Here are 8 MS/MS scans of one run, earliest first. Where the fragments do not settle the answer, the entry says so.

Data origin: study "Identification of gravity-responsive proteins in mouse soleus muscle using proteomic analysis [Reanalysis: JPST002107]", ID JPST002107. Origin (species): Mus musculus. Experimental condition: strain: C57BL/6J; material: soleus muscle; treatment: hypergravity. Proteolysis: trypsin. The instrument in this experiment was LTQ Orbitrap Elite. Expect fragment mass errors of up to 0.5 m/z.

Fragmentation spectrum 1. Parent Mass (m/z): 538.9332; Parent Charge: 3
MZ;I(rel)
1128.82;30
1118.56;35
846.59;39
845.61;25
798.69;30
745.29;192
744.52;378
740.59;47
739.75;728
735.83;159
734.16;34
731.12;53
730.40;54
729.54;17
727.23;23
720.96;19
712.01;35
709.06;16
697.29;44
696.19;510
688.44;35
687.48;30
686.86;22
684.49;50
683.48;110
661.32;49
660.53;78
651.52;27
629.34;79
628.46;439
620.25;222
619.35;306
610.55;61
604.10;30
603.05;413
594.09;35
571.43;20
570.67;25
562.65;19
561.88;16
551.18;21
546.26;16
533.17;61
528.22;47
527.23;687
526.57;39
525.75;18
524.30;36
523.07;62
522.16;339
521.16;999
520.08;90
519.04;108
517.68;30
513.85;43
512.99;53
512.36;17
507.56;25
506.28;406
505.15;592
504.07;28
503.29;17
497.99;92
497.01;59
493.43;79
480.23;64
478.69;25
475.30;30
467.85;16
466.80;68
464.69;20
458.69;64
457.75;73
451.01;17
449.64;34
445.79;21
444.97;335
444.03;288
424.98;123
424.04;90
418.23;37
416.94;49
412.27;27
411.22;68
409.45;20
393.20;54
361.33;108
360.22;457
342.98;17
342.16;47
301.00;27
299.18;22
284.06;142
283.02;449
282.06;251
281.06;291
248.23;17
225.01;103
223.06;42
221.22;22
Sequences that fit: {"HSADLHRDHADKGR": "99%"}
Intensity explained: 28%
Cleavages seen: 6 of 13
Source protein: Oxidoreductase NAD-binding domain-containing protein 1 (Oxnad1, Q8VE38)
Ion assignments:
225.01,b2
360.22,y3
361.33,y3 13C
393.20,b4-H2O
411.22,b4
412.27,b4 13C
466.80,b8^2
475.30,y4
603.05,y10^2
619.35,b11-H2O^2
628.46,b11^2
683.48,y6 or b12-H2O^2
696.19,y12^2
739.75,y13^2

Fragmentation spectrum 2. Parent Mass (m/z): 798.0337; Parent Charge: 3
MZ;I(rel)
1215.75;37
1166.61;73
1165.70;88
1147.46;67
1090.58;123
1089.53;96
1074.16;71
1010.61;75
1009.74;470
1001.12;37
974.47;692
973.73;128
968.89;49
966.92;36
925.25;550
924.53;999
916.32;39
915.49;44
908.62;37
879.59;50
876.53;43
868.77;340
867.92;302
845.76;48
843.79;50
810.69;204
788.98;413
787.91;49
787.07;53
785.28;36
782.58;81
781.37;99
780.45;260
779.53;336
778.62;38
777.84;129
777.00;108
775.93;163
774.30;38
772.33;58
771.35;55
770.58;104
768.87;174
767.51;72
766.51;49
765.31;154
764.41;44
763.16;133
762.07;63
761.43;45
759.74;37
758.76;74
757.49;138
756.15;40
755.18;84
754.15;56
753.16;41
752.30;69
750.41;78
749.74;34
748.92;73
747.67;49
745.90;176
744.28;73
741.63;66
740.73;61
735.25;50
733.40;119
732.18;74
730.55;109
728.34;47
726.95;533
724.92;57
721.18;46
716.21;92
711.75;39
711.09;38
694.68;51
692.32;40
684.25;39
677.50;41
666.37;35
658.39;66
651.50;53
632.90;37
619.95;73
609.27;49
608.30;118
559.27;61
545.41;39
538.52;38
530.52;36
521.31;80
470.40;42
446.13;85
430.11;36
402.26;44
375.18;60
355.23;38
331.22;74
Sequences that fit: {"VDC[+57.0215]AVLDC[+57.0215]EDGVAENKKNEAR": "99%"}
Intensity explained: 29%
Cleavages seen: 8 of 20
Source protein: Citramalyl-CoA lyase, mitochondrial (Clybl, Q8R4N0)
Ion assignments:
446.13,b4
608.30,y11^2
726.95,y19^3
730.55,y13^2
765.31,y20^3
810.69,y14^2
867.92,y15^2
924.53,y16^2
973.73,y17^2
1009.74,y18^2 or b18^2
1089.53,y19^2
1215.75,y11

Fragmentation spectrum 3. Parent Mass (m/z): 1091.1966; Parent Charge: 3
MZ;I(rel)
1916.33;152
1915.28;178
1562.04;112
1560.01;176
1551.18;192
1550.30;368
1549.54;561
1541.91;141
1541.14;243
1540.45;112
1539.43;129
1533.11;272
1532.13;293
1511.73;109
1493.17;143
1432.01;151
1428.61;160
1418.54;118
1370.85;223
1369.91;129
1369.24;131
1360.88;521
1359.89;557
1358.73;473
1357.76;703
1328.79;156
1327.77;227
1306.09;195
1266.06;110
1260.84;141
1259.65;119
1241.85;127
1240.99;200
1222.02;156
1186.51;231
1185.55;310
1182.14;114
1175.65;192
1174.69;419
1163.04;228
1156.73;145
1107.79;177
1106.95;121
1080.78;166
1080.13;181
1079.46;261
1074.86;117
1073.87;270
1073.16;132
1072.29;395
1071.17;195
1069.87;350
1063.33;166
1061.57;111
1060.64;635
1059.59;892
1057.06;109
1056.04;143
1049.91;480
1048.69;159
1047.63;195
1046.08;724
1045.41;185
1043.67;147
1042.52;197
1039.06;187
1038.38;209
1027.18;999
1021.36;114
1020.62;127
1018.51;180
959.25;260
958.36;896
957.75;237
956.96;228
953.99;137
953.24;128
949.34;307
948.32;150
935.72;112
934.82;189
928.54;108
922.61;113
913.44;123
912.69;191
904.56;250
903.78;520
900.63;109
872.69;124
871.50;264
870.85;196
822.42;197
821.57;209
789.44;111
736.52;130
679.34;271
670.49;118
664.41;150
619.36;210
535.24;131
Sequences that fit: {"HGGPADEERHVGDLGNVTAGKDGVANVSIEDR": "99%"}
Intensity explained: 39%
Cleavages seen: 12 of 31
Source protein: Superoxide dismutase [Cu-Zn] (Sod1, P08228)
Ion assignments:
535.24,b6
619.36,y5
664.41,b7
821.57,b16^2
903.78,y8
949.34,b9 or y19-H2O^2
956.96,b19^2
958.36,y19^2
1049.91,b21^2
1059.59,y10
1060.64,y10 13C
1156.73,y11-H2O
1174.69,y11
1175.65,y11 13C
1185.55,b11 or b24^2
1357.76,b13
1358.73,b13 13C
1359.89,y13
1360.88,y13 13C
1369.24,y26^2
1370.85,b28^2
1539.43,y30^2
1549.54,b31^2
1915.28,y19
1916.33,y19 13C

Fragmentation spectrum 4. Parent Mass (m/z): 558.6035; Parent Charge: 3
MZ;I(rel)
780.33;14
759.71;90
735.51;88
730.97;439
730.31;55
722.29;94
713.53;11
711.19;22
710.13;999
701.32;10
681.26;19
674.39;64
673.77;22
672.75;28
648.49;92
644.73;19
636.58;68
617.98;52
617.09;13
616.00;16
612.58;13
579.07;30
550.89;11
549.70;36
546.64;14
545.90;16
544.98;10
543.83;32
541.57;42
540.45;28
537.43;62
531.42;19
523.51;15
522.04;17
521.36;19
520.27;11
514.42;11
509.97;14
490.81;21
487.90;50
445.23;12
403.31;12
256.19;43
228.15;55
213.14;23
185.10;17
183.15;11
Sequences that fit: {"ASPLPDEAWATLSC[+57.0215]R": "30%"}
Ion assignments:
228.15,a3
256.19,b3
617.98,b12-H2O^2
710.13,y12^2

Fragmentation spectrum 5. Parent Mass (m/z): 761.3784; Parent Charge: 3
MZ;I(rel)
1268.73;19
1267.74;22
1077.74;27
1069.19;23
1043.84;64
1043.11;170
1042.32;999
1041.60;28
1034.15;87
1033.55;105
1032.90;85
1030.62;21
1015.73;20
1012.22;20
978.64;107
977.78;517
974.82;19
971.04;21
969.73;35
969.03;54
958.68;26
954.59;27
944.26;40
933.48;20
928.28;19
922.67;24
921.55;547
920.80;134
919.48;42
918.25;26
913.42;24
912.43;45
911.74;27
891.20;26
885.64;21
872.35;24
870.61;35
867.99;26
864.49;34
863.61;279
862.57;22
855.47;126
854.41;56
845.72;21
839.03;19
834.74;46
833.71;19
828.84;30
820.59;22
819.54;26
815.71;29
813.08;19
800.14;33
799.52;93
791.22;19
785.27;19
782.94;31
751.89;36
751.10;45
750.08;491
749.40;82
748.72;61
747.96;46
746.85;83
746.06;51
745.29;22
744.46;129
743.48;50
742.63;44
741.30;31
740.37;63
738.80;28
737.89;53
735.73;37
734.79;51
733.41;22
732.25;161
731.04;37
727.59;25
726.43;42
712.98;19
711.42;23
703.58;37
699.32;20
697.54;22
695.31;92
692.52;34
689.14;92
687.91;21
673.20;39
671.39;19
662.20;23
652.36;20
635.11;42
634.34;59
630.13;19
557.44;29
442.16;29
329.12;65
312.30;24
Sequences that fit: {"AQEIDQTNDFKNLREFWK": "90%"}
Intensity explained: 34%
Cleavages seen: 6 of 17
Source protein: Isovaleryl-CoA dehydrogenase, mitochondrial (Ivd, Q9JHI5)
Ion assignments:
329.12,b3
442.16,b4
689.14,y16-H2O^3
695.31,y16^3
799.52,y12^2
863.61,y13^2
920.80,y14^2
977.78,y15^2
1042.32,y16^2
1267.74,y9
1268.73,y9 13C

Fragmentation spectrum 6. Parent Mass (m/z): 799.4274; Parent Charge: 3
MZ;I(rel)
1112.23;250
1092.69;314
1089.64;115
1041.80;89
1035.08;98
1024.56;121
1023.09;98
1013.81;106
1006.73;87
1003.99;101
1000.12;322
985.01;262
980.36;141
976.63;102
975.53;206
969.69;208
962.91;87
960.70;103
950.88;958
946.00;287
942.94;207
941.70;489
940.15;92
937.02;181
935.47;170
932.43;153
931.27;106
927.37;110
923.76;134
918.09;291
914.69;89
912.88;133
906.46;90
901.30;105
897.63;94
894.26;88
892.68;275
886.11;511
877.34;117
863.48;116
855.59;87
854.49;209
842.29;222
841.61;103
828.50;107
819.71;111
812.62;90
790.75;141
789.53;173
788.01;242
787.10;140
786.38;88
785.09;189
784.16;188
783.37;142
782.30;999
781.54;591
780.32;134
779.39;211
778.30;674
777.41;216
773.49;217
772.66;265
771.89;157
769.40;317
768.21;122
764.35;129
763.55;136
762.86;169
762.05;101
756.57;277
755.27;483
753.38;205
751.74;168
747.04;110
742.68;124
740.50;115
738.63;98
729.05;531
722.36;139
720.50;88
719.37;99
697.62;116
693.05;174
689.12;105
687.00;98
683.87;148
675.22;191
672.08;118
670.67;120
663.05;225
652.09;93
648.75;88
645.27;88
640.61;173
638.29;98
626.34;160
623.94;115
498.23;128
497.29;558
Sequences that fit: {"AGDLGVDLTSKVSVISVEEPPQR": "90%"}
Intensity explained: 22%
Cleavages seen: 7 of 22
Source protein: Electron transfer flavoprotein subunit beta (Etfb, Q9DCW4)
Ion assignments:
497.29,y4
498.23,y4 13C
626.34,y5
672.08,b14^2
755.27,y6
771.89,b16^2
778.30,y14^2
828.50,y15^2
842.29,b9
854.49,y7
855.59,y7 13C
886.11,b18^2
950.88,b19^2

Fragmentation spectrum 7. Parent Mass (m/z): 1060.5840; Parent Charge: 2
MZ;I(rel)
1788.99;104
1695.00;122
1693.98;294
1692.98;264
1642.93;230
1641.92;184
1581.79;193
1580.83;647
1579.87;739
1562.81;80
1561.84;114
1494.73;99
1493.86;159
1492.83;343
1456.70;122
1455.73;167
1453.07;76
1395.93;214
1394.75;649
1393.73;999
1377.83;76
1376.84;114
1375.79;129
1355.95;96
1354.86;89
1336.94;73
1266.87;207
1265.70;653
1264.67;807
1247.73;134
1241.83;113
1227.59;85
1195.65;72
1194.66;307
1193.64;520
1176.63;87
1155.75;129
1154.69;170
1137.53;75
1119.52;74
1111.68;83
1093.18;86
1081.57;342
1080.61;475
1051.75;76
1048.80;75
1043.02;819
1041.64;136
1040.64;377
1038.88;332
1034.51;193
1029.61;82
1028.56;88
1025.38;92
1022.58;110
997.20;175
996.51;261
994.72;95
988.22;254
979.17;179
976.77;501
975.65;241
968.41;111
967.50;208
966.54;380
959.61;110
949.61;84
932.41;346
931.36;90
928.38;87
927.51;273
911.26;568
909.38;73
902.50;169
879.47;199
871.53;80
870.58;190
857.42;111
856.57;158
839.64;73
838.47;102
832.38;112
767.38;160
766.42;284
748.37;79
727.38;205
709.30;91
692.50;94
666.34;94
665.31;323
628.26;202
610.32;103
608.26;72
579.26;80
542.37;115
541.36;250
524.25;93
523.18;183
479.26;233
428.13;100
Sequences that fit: {"AVEKLSVEALNSLTGEFKGK": "99%"}
Intensity explained: 69%
Cleavages seen: 17 of 19
Source protein: Creatine kinase M-type (Ckm, P07310)
Ion assignments:
428.13,b4
479.26,y4
541.36,b5
542.37,b5 13C
608.26,y5
610.32,b6-H2O
628.26,b6
665.31,y6
666.34,y6 13C
727.38,b7
748.37,y7-H2O
766.42,y7
767.38,y7 13C
838.47,b8-H2O
856.57,b8
857.42,b8 13C
879.47,y8
909.38,b9-H2O
911.26,y17^2
927.51,b9
928.38,b9 13C
966.54,y9
967.50,y9 13C
975.65,y18^2
1022.58,b10-H2O
1025.38,y19^2
1040.64,b10
1041.64,b10 13C
1051.75,precursor-H2O^2
1080.61,y10
1081.57,y10 13C
1137.53,b11-NH3
1154.69,b11
1155.75,b11 13C
1176.63,y11-NH3
1193.64,y11
1194.66,y11 13C
1241.83,b12
1264.67,y12
1265.70,y12 13C
1336.94,b13-H2O
1354.86,b13
1375.79,y13-H2O
1376.84,y13-H2O 13C
1393.73,y13
1394.75,y13 13C
1455.73,b14
1456.70,b14 13C
1492.83,y14
1493.86,y14 13C
1561.84,y15-H2O
1579.87,y15
1580.83,y15 13C
1641.92,b16
1642.93,b16 13C
1692.98,y16
1693.98,y16 13C
1788.99,b17

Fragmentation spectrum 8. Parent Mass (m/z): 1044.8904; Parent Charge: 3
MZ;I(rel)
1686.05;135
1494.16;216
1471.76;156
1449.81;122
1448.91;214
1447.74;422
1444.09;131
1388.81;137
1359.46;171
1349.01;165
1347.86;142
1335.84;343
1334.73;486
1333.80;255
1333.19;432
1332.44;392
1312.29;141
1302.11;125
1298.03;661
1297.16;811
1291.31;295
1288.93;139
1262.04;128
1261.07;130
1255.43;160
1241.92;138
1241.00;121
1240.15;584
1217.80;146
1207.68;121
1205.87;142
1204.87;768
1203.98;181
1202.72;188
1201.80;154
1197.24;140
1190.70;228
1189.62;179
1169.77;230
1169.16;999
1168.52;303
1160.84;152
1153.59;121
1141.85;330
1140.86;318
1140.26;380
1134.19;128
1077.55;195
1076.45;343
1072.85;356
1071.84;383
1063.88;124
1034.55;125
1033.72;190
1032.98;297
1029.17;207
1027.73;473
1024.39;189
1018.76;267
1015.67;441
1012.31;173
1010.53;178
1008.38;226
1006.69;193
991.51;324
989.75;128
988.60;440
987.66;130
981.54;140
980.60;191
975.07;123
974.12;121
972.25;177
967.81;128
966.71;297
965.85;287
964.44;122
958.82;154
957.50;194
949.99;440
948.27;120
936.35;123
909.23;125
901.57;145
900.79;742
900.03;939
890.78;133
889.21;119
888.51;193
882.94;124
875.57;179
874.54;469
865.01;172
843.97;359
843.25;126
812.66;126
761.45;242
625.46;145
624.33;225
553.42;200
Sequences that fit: {"VADALANAAGHLDDLPGALSALSDLHAHKLR": "99%"}
Intensity explained: 36%
Cleavages seen: 19 of 30
Ion assignments:
553.42,y4
624.33,y5
761.45,y6
843.97,y16^2
874.54,y7
875.57,y7 13C
900.03,y17^2
949.99,y28^3
957.50,y18^2
991.51,b11
1029.17,b22^2
1071.84,y20^2
1140.26,y21^2
1168.52,y22^2
1189.62,y10
1240.15,y24^2
1255.43,b26^2
1297.16,y25^2
1332.44,y26^2
1334.73,b14
1335.84,b14 13C
1347.86,y12
1359.46,b28^2
1388.81,y27^2
1447.74,b15
1448.91,b15 13C
1686.05,y16